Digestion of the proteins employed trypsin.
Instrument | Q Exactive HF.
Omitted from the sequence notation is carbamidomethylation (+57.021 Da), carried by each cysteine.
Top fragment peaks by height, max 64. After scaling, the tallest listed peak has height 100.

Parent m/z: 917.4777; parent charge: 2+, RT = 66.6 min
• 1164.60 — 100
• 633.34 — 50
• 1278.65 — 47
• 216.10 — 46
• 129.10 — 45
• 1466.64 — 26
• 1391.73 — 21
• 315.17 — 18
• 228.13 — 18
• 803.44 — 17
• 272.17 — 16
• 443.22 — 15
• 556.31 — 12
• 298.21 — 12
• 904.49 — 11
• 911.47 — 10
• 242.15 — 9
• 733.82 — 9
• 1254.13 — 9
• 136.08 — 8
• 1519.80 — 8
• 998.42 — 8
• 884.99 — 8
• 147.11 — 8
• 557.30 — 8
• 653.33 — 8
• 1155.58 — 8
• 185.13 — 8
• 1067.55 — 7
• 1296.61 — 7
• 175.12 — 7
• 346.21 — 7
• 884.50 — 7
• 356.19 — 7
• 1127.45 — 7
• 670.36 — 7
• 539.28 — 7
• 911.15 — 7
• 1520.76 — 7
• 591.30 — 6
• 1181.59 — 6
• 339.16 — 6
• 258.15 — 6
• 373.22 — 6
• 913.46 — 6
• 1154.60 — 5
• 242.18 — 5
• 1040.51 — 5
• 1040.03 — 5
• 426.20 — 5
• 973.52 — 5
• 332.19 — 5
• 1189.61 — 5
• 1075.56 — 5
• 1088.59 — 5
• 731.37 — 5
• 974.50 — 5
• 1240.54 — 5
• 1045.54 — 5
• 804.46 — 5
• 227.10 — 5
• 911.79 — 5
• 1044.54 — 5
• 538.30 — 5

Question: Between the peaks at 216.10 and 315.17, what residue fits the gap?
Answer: A gap of 99.07 fits valine (V), residue mass 99.07.

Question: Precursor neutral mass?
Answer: Mass (neutral) 1832.941 Da, computed as (m/z − 1.00728) × 2.

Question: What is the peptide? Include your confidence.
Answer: SQVQLNPYTGLPYTPR - 99%

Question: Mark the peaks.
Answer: 136.08 Imm-Y | 175.12 y1 | 216.10 b2 | 228.13 int. QV | 242.15 int. QL | 272.17 y2 | 315.17 b3 | 356.19 y3-NH3 | 373.22 y3 | 426.20 b4-NH3 | 443.22 b4 | 538.30 b5-H2O | 539.28 b5-NH3 | 556.31 b5 | 633.34 y5 | 653.33 b6-NH3 | 803.44 y7 | 904.49 y8 | 1067.55 y9 | 1164.60 y10 | 1278.65 y11 | 1391.73 y12 | 1519.80 y13

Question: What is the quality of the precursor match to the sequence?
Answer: The calculated m/z is 917.4783, so the error is -0.7 ppm.